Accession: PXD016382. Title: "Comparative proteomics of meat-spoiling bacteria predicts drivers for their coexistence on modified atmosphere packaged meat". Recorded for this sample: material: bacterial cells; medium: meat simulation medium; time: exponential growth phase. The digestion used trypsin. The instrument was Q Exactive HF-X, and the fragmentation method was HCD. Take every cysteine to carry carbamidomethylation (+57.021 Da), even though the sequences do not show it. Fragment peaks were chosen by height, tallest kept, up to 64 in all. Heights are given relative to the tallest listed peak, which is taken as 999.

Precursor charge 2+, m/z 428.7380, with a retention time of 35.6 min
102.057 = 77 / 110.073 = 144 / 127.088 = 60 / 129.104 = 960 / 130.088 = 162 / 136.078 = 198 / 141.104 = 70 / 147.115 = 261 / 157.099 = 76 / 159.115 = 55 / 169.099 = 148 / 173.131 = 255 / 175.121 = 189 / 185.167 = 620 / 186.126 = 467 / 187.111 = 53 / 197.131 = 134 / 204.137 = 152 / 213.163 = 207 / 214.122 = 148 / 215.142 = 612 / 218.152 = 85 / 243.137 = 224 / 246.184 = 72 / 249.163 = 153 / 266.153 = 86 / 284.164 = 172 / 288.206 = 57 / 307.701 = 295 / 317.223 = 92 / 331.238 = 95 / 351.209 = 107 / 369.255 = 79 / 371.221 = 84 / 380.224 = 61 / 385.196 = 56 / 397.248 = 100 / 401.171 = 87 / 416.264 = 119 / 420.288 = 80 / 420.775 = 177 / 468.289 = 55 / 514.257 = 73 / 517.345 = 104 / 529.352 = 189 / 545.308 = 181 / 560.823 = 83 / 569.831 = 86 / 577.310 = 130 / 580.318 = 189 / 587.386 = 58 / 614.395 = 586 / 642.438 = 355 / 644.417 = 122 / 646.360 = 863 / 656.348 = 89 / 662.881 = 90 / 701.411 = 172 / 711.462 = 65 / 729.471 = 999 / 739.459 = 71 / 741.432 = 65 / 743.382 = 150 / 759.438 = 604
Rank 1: IYFNTAK
Chance of being right: 90%
Lower-ranked matches: n/a
Mods: none | Calculated mass: 855.4491 Da | Precursor mass error: +14.5 ppm | Share of listed intensity explained: 9%
Identified fragments: 147.12: y1, 136.08: Imm-Y, 580.32: y5, 130.09: y1-NH3, 249.16: a2, 743.38: y6, 218.15: y2